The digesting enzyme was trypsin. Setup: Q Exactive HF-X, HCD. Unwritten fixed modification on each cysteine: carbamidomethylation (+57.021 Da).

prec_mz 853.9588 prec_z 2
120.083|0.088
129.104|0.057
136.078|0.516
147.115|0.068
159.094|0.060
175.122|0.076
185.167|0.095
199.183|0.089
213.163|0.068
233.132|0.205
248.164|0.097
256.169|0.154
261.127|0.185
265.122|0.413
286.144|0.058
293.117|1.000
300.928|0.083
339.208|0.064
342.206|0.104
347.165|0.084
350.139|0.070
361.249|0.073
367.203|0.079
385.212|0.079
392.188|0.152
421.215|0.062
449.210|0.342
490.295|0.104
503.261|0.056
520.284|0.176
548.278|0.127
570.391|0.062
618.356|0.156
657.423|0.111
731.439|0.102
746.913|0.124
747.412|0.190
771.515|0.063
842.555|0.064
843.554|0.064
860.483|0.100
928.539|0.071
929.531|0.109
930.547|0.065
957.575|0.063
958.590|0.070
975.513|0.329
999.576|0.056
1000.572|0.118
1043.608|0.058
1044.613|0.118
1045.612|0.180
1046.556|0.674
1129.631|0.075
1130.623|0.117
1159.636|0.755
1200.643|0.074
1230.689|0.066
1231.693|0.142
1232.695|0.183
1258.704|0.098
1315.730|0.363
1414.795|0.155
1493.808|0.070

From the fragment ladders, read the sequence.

Taking the precursor at m/z 853.9588 with its charge of 2+, we get a neutral mass of 1705.903 Da.

y ions in order from the C-terminus, measured from water plus a proton (19.018):
y1 147.115: +128.097 = K
y2 248.164: +101.049 = T
y3 361.249: +113.085 = L/I
y4 490.295: +129.046 = E
y5 618.356: +128.061 = Q
y6 731.439: +113.083 = L/I
y7 860.483: +129.044 = E
y8 975.513: +115.030 = D
y9 1046.556: +71.043 = A
y10 1159.636: +113.080 = L/I
y11 1258.704: +99.068 = V
y12 1315.730: +57.026 = G
y13 1414.795: +99.065 = V
Final y -> MH+: 292.12 = a gap that may be E + Y (this step gives no order)

The b series is read from the N-terminus and starts from a proton (1.007):
b2 293.117: +292.110 = a gap that may be E + Y (this step gives no order)
b3 392.188: +99.071 = V
b4 449.210: +57.022 = G
b5 548.278: +99.068 = V

Partial sequence: [gap 292.110]VGVLADELQELTK. Read L as L or I.

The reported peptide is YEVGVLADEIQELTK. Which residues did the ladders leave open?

292.110 = YE (calculated 292.106)
Total: 1705.877 Da calculated, 1705.903 Da from the precursor.

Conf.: 0.99
Interpreted peaks:
m/z 129.104: y1-18
m/z 136.078: immonium Y
m/z 147.115: y1
m/z 185.167: internal VL-28
m/z 213.163: internal VL
m/z 248.164: y2
m/z 256.169: internal VGV
m/z 265.122: a2
m/z 286.144: internal EVG
m/z 293.117: b2
m/z 361.249: y3
m/z 385.212: internal EVGV
m/z 392.188: b3
m/z 421.215: a4
m/z 449.210: b4
m/z 490.295: y4
m/z 520.284: a5
m/z 548.278: b5
m/z 618.356: y5
m/z 731.439: y6
m/z 860.483: y7
m/z 975.513: y8
m/z 1046.556: y9
m/z 1159.636: y10
m/z 1258.704: y11
m/z 1315.730: y12
m/z 1414.795: y13